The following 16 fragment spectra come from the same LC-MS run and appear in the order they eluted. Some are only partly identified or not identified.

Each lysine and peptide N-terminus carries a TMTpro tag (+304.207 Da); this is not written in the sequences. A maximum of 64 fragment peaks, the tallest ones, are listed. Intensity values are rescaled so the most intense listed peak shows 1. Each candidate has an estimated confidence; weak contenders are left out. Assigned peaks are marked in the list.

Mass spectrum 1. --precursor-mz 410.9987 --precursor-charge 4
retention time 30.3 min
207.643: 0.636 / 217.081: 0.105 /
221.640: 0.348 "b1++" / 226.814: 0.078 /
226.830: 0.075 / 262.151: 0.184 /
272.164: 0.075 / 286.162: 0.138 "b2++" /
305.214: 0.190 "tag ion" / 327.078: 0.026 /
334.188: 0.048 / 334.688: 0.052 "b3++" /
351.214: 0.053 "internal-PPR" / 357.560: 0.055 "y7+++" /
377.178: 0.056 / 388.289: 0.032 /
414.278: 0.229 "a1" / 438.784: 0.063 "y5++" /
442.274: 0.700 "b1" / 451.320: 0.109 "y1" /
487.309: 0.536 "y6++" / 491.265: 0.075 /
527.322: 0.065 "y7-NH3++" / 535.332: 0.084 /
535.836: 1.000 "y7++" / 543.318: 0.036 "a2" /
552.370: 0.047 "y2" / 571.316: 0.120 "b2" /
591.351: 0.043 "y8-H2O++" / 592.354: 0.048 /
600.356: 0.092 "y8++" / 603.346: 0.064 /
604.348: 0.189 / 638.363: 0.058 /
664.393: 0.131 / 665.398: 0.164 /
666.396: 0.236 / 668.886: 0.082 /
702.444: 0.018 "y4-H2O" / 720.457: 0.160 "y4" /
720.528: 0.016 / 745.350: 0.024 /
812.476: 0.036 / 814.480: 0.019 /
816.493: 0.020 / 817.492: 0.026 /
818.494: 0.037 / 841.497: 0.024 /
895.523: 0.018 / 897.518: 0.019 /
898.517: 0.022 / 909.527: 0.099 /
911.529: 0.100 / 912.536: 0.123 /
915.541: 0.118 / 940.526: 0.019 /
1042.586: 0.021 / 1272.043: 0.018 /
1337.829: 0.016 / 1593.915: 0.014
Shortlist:
  HEPPRPATK (very strong)
Modified residues: only the fixed ones
Chemical formula: C61[13C]14H123N17[15N]4O19

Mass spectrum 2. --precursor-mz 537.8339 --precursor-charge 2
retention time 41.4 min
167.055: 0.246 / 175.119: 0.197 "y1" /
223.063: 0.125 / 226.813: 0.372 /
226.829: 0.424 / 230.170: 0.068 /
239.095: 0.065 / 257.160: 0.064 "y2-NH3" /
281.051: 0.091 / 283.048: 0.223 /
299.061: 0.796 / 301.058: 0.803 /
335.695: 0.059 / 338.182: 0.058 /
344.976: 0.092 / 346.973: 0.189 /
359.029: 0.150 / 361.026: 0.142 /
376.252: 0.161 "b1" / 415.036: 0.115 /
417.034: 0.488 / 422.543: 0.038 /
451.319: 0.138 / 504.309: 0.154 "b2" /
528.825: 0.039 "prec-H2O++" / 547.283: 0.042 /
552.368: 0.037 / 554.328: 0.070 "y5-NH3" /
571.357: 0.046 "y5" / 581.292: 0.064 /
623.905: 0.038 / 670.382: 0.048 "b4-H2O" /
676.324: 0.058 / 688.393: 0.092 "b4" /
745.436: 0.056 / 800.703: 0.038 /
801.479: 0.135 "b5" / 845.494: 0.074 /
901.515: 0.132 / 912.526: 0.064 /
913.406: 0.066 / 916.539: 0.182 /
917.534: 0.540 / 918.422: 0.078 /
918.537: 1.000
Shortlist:
  AQPSLVR (strong)
Modified residues: only the fixed ones
Chemical formula: C41[13C]7H84N12[15N]2O13

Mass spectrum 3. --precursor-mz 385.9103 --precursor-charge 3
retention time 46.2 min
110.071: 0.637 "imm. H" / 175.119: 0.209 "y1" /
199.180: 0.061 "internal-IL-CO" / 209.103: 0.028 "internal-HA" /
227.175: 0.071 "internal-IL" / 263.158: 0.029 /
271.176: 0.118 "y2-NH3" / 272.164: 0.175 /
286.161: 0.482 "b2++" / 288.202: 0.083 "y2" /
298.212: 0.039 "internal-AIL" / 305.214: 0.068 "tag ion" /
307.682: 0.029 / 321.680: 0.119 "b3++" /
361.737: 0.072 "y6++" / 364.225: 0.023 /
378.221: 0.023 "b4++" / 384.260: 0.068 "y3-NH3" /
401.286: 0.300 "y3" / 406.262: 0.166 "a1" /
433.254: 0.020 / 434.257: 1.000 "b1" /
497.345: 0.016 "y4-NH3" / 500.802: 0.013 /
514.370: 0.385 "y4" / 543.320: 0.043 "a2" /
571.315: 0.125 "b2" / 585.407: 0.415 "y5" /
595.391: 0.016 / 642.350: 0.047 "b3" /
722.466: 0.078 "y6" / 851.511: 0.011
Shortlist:
  EHAILLR (very strong)
Modified residues: only the fixed ones
Chemical formula: C46[13C]7H91N13[15N]2O13

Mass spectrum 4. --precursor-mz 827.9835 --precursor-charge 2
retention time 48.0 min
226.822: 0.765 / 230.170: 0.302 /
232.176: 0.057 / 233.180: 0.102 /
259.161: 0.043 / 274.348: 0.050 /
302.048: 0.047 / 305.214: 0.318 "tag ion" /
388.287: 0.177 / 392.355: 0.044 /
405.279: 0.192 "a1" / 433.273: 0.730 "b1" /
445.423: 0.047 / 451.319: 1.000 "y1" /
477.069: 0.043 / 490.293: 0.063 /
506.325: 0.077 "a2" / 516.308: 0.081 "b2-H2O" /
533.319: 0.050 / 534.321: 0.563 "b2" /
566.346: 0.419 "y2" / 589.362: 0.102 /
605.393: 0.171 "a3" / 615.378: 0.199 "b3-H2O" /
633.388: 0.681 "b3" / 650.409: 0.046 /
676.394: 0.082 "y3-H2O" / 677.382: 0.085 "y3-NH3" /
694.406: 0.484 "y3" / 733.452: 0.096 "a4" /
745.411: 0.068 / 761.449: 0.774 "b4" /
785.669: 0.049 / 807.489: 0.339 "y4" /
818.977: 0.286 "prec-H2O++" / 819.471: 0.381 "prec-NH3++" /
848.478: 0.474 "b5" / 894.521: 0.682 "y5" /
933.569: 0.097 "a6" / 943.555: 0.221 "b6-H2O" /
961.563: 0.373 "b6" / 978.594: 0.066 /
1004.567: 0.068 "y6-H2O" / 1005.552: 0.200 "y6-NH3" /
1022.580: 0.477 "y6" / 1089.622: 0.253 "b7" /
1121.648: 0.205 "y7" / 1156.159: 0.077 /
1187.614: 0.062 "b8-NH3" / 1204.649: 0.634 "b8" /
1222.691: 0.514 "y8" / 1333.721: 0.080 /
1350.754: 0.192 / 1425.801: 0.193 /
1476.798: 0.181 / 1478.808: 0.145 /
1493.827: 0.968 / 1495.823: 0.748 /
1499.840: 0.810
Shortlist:
  QTVQSLQDK (very strong)
Modified residues: only the fixed ones
Chemical formula: C59[13C]14H125N15[15N]4O23

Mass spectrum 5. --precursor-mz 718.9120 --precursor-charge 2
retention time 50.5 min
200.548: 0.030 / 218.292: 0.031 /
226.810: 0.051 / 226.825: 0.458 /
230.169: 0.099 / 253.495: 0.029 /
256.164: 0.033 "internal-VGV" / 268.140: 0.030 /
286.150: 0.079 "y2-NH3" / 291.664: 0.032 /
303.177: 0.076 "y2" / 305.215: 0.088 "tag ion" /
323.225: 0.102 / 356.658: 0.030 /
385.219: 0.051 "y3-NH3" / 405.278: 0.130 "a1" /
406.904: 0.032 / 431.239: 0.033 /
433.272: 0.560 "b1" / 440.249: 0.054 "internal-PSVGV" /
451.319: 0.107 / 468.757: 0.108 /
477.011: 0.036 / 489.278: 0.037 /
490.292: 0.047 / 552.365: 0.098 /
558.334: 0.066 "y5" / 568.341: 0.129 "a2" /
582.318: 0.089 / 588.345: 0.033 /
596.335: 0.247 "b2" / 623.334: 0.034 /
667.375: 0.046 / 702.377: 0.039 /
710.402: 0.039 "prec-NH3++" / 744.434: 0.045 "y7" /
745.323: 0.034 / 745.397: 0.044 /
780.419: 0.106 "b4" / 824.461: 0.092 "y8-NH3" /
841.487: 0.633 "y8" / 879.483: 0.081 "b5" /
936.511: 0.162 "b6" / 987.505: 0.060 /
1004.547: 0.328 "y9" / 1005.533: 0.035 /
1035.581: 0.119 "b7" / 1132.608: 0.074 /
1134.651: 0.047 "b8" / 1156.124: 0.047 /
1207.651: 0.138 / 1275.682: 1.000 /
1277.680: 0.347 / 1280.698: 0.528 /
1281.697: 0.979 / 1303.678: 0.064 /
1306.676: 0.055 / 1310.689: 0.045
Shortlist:
  QYPSVGVVQR (very strong)
Modified residues: only the fixed ones
Chemical formula: C58[13C]7H106N16[15N]2O18

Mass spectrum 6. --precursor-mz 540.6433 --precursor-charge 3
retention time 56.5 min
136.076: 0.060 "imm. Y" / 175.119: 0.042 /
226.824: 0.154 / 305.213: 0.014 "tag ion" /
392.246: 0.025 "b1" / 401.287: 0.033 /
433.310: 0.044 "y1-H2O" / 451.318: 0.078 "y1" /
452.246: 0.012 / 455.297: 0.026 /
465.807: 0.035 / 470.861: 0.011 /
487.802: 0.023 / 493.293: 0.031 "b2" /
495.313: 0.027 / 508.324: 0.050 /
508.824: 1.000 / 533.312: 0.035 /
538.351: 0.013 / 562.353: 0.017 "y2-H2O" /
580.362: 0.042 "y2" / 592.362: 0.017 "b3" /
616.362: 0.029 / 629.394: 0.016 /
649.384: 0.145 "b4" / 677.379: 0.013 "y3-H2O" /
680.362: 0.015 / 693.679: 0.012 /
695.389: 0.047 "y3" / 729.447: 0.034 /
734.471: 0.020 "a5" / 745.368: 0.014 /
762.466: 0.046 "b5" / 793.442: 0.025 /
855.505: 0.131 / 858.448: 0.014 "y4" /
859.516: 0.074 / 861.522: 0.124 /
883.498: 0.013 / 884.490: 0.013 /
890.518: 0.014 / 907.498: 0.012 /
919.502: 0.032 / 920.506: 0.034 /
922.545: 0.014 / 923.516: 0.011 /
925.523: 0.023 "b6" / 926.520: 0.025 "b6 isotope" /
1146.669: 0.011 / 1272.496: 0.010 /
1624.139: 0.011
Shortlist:
  STVGLYDEK (very strong)
Modified residues: only the fixed ones
Chemical formula: C60[13C]14H120N12[15N]4O23

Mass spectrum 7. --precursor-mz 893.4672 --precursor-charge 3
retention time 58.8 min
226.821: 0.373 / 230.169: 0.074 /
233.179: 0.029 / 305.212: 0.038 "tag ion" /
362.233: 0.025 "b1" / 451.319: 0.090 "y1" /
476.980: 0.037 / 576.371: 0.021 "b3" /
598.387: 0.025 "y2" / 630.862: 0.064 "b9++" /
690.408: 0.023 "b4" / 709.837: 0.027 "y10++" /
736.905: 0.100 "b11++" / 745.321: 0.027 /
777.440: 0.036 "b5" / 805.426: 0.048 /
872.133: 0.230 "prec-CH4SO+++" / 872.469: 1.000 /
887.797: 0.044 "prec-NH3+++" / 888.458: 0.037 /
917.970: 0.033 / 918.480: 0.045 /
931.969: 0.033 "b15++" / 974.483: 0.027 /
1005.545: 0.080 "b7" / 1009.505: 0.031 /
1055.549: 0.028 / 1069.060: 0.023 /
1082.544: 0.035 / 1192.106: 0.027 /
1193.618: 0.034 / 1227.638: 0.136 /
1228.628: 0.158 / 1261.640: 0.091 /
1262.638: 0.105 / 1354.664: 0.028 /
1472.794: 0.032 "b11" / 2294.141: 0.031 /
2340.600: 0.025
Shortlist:
  GTLNSVEVRPDSSSEM[+15.9949]AFK (very strong)
Modified residues: oxidation on M16
Chemical formula: C102[13C]14H190N26[15N]4O39S

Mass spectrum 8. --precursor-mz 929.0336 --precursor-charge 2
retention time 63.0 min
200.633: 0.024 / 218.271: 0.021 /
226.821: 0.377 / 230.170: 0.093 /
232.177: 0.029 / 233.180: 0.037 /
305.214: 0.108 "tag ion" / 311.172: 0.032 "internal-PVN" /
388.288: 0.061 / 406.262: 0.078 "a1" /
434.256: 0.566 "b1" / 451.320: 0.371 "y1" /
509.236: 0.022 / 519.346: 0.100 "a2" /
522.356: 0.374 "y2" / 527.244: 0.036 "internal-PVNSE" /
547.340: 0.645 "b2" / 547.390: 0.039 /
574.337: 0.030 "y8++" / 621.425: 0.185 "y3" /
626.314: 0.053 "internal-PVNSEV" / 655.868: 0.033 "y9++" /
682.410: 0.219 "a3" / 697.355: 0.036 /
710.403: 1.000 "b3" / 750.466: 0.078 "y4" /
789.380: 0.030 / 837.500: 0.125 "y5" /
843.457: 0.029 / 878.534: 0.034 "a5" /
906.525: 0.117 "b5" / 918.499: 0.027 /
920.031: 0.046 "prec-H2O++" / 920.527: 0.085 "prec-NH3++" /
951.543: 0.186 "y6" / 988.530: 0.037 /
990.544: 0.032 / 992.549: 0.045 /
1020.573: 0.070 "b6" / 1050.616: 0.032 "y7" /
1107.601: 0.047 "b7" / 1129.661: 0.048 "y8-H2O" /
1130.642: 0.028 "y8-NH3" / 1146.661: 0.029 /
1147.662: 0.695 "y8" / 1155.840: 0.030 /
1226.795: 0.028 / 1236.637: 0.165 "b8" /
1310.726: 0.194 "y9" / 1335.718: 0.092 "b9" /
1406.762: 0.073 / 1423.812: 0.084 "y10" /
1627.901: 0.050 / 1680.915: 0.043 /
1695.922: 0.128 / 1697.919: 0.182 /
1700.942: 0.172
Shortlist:
  ELYPVNSEVAK (very strong)
Modified residues: only the fixed ones
Chemical formula: C72[13C]14H139N15[15N]4O25

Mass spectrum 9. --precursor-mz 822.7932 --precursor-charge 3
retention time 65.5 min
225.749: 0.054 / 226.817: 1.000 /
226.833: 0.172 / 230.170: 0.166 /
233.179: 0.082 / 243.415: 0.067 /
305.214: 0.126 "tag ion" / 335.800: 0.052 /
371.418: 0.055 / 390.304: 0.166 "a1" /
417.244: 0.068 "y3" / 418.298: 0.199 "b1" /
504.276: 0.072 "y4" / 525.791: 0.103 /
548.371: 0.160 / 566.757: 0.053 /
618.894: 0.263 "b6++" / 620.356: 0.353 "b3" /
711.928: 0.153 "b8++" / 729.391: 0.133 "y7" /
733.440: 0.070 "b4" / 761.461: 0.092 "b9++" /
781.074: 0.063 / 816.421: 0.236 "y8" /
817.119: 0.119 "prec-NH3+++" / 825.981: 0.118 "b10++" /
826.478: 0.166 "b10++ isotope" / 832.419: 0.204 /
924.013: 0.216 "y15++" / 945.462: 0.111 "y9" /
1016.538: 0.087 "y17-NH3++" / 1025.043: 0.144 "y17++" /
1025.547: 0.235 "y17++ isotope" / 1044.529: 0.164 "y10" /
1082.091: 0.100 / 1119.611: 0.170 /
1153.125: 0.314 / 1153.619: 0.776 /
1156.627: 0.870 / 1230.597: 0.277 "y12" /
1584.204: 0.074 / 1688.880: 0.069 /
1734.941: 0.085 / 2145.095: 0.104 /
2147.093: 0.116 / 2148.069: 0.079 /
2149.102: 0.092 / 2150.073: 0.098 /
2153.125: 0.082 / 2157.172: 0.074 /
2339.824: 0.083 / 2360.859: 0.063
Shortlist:
  LSDIAKGEVESGPASIER (very strong)
Modified residues: only the fixed ones
Chemical formula: C94[13C]14H182N24[15N]4O36

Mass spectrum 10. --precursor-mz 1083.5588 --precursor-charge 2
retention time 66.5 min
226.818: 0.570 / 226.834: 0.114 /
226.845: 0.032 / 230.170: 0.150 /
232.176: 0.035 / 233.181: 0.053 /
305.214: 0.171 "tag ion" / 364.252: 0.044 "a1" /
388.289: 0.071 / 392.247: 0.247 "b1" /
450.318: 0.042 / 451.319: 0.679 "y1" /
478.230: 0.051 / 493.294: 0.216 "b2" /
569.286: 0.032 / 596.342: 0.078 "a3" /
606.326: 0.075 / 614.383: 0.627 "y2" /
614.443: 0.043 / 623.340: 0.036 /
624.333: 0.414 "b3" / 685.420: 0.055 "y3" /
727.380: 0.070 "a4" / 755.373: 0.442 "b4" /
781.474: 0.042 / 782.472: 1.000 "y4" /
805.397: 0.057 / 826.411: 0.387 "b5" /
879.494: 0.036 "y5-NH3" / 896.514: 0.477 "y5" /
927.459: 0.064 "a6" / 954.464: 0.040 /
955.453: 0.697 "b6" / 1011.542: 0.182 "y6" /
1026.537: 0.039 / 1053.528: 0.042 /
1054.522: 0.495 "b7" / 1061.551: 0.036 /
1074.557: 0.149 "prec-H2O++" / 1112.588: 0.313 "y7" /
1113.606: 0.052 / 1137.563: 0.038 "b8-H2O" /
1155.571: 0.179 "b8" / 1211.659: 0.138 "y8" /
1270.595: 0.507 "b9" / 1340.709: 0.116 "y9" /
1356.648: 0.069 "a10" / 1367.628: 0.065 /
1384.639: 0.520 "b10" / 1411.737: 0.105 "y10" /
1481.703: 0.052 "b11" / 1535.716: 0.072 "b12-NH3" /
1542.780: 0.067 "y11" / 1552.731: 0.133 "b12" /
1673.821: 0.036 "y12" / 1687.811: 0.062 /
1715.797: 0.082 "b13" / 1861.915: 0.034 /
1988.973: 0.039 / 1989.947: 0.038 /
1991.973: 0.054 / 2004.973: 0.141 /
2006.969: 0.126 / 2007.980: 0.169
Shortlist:
  STMMAEVTDNPAYK (very strong)
Modified residues: only the fixed ones
Chemical formula: C81[13C]14H154N18[15N]4O30S2

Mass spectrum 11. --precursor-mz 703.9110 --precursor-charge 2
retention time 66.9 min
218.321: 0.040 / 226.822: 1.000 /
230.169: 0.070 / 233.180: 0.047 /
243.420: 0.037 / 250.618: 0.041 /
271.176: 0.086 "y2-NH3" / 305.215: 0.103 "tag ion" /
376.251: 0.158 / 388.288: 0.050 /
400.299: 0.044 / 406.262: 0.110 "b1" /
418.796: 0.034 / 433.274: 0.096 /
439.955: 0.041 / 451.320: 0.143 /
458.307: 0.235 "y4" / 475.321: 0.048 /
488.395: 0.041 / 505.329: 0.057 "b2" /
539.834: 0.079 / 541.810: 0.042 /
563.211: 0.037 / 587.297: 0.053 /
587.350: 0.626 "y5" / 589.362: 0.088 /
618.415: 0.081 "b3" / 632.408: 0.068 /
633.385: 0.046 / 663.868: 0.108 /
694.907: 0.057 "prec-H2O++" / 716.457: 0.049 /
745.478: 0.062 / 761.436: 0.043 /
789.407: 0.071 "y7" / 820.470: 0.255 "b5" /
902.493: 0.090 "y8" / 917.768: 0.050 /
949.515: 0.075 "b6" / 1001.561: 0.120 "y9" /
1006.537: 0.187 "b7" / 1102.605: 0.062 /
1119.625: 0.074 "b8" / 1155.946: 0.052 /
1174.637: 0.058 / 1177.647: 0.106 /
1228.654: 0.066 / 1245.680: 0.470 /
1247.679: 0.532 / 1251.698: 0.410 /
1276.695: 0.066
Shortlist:
  TVLSDEGILR (very strong)
Modified residues: only the fixed ones
Chemical formula: C55[13C]7H108N14[15N]2O20

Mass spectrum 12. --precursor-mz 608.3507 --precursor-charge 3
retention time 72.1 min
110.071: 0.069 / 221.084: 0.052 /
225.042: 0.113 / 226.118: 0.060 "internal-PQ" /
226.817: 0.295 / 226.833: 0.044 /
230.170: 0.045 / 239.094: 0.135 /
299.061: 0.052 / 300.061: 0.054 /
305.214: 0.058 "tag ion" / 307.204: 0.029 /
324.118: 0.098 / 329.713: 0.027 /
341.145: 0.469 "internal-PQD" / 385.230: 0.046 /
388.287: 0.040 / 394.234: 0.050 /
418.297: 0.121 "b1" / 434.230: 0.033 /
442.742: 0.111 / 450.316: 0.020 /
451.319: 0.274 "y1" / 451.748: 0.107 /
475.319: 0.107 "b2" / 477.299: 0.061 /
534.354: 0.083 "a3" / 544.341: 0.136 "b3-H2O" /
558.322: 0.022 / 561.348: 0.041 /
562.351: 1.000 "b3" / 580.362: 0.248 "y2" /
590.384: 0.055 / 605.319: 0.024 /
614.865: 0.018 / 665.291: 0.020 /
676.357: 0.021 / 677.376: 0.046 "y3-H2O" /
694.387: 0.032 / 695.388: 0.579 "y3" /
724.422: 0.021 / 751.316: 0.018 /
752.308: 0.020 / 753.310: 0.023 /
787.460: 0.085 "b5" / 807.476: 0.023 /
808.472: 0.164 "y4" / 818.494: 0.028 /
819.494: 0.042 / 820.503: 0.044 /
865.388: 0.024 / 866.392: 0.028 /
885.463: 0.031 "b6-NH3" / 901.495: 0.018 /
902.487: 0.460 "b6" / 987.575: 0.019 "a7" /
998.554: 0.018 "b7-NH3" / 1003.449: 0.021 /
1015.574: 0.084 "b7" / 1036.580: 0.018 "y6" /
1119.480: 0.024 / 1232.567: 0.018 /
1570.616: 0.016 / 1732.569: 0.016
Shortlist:
  LGSPQDLIDEK (very strong)
Modified residues: only the fixed ones
Chemical formula: C68[13C]14H137N15[15N]4O26

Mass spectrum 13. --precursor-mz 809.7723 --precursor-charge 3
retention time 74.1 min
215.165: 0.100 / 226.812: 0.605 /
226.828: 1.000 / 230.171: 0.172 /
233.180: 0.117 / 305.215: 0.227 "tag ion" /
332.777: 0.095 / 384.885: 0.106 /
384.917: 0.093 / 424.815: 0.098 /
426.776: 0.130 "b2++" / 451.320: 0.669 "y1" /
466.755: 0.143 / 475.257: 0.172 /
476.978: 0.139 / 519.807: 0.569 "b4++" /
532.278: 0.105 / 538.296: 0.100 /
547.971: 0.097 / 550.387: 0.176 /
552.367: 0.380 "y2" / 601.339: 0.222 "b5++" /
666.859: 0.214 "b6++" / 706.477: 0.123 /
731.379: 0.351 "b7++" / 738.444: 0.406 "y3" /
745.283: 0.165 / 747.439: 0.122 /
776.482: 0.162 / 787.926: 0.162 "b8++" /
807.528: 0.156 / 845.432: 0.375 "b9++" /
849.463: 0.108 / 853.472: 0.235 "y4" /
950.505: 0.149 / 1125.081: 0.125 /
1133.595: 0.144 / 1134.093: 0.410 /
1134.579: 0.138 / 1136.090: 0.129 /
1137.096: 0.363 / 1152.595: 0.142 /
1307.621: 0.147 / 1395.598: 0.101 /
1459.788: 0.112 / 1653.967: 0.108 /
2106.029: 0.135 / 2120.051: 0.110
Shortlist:
  KDADYMELDWTK (very strong)
Modified residues: only the fixed ones
Chemical formula: C91[13C]21H174N18[15N]6O32S

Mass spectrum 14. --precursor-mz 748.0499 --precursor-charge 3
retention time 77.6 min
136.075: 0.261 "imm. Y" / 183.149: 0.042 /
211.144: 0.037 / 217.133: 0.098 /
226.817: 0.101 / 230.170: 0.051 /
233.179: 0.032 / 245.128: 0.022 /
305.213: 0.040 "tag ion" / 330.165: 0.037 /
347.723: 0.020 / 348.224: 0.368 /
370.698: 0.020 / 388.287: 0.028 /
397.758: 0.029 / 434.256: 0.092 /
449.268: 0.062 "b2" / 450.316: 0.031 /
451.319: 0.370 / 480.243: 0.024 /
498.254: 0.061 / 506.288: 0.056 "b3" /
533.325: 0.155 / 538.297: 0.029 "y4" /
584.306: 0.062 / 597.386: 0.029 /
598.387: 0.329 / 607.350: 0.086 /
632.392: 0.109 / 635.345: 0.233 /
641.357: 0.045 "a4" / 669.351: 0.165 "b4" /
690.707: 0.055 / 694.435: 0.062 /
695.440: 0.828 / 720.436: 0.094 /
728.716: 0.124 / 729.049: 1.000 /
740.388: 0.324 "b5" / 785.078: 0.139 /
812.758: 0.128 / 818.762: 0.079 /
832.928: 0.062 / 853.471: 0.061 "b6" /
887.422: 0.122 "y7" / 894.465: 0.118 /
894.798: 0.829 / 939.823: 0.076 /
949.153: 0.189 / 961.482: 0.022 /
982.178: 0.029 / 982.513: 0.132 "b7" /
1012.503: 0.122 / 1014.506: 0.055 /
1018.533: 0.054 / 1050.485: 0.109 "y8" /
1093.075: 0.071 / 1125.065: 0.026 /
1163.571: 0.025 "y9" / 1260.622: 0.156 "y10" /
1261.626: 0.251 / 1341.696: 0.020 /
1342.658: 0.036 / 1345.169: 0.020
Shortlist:
  GSGYAIEPLYGYETVYR (very strong)
Modified residues: only the fixed ones
Chemical formula: C98[13C]7H153N21[15N]2O31

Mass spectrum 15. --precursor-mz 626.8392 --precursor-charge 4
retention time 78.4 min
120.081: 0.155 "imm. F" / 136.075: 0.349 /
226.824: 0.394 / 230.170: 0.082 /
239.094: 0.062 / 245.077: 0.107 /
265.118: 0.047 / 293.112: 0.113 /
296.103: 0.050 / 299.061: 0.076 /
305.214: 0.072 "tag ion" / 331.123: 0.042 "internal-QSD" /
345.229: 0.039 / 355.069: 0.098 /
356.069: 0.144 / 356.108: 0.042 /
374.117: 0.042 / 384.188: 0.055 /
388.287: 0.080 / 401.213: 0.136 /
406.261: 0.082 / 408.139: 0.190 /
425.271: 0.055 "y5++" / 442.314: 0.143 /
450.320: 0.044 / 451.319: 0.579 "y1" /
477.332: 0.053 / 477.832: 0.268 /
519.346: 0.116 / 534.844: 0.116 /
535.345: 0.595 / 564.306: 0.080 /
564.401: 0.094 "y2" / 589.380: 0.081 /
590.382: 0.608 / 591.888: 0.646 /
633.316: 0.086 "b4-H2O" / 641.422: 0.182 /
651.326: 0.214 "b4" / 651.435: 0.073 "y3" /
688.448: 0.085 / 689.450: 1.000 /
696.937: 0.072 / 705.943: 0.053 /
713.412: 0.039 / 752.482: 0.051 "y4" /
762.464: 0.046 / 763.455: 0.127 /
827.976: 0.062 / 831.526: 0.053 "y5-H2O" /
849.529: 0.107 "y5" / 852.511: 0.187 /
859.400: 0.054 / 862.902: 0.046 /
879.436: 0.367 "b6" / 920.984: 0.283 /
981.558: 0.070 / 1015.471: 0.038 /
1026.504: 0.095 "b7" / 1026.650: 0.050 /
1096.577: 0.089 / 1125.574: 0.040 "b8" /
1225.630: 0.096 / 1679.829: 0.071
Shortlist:
  DGSSIDFVQSDSLPTSLK (very strong)
Modified residues: only the fixed ones
Chemical formula: C97[13C]14H180N22[15N]4O38

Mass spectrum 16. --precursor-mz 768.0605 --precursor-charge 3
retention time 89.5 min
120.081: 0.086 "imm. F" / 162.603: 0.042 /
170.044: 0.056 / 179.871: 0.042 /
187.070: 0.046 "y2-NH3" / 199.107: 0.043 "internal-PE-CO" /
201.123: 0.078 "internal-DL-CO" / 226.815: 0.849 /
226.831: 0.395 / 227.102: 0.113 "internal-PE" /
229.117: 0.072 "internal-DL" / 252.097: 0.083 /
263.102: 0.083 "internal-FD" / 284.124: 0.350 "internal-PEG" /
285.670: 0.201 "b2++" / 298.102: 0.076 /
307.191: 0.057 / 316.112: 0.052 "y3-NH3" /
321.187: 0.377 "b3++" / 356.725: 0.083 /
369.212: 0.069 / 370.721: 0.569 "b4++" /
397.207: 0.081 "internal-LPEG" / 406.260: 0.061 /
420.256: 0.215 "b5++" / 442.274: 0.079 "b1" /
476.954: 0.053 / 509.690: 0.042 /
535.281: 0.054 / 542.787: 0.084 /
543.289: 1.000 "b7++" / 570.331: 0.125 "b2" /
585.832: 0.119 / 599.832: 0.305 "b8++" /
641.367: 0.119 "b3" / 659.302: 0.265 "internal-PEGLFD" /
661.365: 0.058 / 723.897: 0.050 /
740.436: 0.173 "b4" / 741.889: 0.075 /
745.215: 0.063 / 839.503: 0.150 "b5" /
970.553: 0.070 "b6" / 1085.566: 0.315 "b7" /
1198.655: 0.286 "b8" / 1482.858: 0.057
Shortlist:
  HQAVVMDLPEGLFDIENA (weak)
  HQAVVMDLPEGLFDLENA (very weak)

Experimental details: Species: Bdellovibrio bacteriovorus HD100. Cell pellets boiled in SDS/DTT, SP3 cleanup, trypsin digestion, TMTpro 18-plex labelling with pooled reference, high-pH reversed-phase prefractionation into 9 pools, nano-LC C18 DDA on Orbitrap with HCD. Recorded for this sample: strain: HD100 and K-12 MG1655; material: cell pellet; genotype: wild type; medium: Ca/HEPES buffer. The proteins were cleaved with trypsin. Instrument used: Orbitrap Fusion Lumos.